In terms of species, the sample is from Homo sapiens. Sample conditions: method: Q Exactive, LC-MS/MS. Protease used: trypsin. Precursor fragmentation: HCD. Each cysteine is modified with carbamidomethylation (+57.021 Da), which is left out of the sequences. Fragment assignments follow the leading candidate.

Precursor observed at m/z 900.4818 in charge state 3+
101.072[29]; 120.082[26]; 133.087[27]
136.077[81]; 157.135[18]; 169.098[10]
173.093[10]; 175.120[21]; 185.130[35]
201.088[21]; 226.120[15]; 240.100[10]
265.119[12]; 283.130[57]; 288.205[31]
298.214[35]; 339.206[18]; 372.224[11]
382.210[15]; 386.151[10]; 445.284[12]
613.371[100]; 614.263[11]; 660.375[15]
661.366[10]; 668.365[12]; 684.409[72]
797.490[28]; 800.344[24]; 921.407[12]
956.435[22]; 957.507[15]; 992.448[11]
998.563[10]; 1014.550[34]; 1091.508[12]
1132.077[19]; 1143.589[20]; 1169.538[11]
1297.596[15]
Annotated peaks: y1 (175.120); y2 (288.205); y5 (613.371); y6 (684.409); y7 (797.490); y9 (1014.550); y10 (1143.589); b2 (185.130); b3 (298.214); b4 (445.284); b6 (660.375); a2 (157.135); internal AP (169.098); internal QP (226.120); internal QPL (339.206); internal PLQITD (668.365); imm Q (101.072); imm F (120.082)
Assignment: AILFSQPLQITDTQQ[Deamidated]GCIAPVELR (highly likely)
Molecular formula: C119H195N31O38S
Theoretical neutral mass: 2698.4000 Da
Precursor error: +8.7 ppm
Intensity explained: 55%
Protein match: NHL repeat-containing protein 2 (NHLRC2, Q8NBF2)
Observed mass: 2698.424 Da
Order taken from the database: A1-I2, S5-Q6, P7-Q14, G16-C17, P20-E22